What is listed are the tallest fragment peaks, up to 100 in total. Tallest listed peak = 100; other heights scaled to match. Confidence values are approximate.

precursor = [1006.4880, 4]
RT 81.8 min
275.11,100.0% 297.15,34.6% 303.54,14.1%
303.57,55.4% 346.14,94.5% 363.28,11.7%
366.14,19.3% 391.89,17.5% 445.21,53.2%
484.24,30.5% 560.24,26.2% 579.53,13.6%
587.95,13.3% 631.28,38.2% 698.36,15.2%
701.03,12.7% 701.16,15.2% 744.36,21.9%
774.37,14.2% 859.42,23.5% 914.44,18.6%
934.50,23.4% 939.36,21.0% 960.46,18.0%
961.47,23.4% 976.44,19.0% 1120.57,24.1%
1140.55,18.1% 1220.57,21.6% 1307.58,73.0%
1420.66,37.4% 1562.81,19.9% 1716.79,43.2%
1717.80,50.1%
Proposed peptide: [+27.9949]-VM[+15.9949]AVDALVTSHPLTTPADEVNTPAQISEMFDTISYSK
Confidence in the match: 40%
Alternatives: none found
Peak labels: b2 at 275.11; int. PAQ at 297.15; b3 at 346.14; b4 at 445.21; y4 at 484.24; b5 at 560.24; b6 at 631.28; b7 at 744.36; y8 at 960.46; y11 at 1307.58; y12 at 1420.66; b15-H2O at 1562.81; y15 at 1716.79; y15 M+1 at 1717.80

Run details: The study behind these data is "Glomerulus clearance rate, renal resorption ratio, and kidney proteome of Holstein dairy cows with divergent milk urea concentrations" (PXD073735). Derived from Bos taurus. Cleavage enzyme: trypsin. Recorded on Q Exactive HF.